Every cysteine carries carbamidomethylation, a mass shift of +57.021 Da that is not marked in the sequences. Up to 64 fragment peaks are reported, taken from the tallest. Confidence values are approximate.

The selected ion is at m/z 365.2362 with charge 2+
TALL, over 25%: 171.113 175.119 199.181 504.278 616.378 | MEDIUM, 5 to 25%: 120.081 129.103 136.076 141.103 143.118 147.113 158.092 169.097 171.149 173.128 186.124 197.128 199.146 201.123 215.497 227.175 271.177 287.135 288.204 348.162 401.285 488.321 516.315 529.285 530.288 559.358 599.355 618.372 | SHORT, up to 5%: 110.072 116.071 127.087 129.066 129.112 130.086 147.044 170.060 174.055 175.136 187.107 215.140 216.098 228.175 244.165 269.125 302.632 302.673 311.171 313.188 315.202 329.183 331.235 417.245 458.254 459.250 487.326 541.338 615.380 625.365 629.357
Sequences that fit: {"IGASILR": 0.50, "IGASLLR": 0.50}
Observed mass: 728.458 Da
Assigned peaks (first sequence):
int(GA)	129.066
imm(R)	129.112
a(2)	143.118
y(1)-NH3	158.092
b(2)	171.113
int(SI-CO)	173.128
y(1)	175.119
int(IL-CO)	199.181
int(SI)	201.123
int(GAS)	216.098
int(IL)	227.175
y(2)-NH3	271.177
y(2)	288.204
b(4)-H2O	311.171
b(4)	329.183
y(3)	401.285
y(4)	488.321
y(5)	559.358
y(6)-NH3	599.355
y(6)	616.378

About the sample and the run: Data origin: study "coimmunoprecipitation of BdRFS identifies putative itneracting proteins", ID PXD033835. The origin of the sample is Brachypodium distachyon. The study looks for proteins that interact with the Brachypodium distachyon Regulator of Stress and Flowering protein (BdRFS) in healthy leaf tissue. An N-terminally His-SUMO-tagged BdRFS, truncated by its first 45 residues to make it soluble, was used as bait for co-immunoprecipitation, and the eluted proteins were identified by LC-MS/MS. Conditions of this sample: material: leaf; health: healthy; extract: co-immunoprecipitation eluate, in-gel trypsin digest. Digestion protease: trypsin. The measurements used Q Exactive HF as the mass spectrometer and HCD for fragmentation.